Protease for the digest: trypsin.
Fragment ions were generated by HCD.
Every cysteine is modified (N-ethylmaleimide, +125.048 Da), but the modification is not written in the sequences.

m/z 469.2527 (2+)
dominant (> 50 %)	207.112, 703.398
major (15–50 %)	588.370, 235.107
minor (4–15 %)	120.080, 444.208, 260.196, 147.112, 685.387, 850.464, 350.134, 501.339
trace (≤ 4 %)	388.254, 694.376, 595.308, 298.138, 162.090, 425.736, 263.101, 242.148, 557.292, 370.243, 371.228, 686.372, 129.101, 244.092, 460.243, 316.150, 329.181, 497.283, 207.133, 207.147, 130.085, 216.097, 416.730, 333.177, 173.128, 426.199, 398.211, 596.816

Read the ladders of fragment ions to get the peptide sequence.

With m/z 469.2527 and charge 2+, the precursor has a neutral mass of 936.491 Da.

y ladder, starting at 19.018 for water plus a proton, read from the C-terminus:
y1 147.112: +128.094 = K
y2 260.196: +113.084 = L/I
y3 388.254: +128.058 = Q
y4 501.339: +113.085 = L/I
y5 588.370: +87.031 = S
y6 703.398: +115.028 = D
y7 850.464: +147.066 = F
End of the y ladder to MH+: 87.03 = S

b ions read from the N-terminal end; the starting point is a proton (1.007):
b2 235.107: +234.100 = tentatively A + Y, or F + S, or H + P, order unknown
b3 350.134: +115.027 = D

matched_peptide = SFDSLQLK; calculated_mass = 936.492 Da. The ladders do not distinguish L from I.

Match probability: 0.99
Fragment assignments: imm(F) at 120.080, y1-H2O at 129.101, y1-NH3 at 130.085, y1 at 147.112, a2 at 207.112, b2 at 235.107, internal LQ at 242.148, y2 at 260.196, internal FD at 263.101, internal DSL-H2O at 298.138, internal DSL at 316.150, internal SLQ at 329.181, b3 at 350.134, y3-H2O at 370.243, y3-NH3 at 371.228, y3 at 388.254, y7-H2O(2+) at 416.730, y7(2+) at 425.736, internal DSLQ at 444.208, parent-H2O(2+) at 460.243, y4 at 501.339, y5 at 588.370, y6-H2O at 685.387, y6-NH3 at 686.372, y6 at 703.398, y7 at 850.464